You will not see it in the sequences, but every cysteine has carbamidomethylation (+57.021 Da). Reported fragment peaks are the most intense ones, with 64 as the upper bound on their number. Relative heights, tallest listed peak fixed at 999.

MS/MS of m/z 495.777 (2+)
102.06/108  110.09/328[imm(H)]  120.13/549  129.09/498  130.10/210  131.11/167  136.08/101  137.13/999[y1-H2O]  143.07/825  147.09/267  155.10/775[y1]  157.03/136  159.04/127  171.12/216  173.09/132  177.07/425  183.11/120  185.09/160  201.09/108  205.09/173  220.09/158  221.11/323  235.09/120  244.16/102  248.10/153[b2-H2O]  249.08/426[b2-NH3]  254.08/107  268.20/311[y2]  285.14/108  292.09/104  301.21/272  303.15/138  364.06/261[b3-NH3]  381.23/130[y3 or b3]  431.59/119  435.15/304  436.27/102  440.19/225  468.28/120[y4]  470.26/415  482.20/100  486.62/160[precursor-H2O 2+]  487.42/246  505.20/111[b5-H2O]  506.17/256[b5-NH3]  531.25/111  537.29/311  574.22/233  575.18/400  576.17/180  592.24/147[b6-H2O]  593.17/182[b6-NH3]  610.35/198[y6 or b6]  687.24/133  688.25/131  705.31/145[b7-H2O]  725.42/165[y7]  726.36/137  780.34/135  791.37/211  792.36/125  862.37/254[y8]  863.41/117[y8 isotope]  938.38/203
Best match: QHDAASLLK(+8)
Assignment confidence: 0.99
Modified residues: a heavy SILAC label on K9
Elemental formula: C36[13C]6H71N11[15N]2O14
Matched intensity: 35%
Cleavages seen: 5 of 8
Species: Homo sapiens

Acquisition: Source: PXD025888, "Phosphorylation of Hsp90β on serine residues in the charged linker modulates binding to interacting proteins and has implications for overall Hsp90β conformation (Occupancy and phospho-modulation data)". Organism(s): Homo sapiens. Analysis was carried out on Orbitrap Fusion. MS2 resolution: low (0.5 m/z tolerance).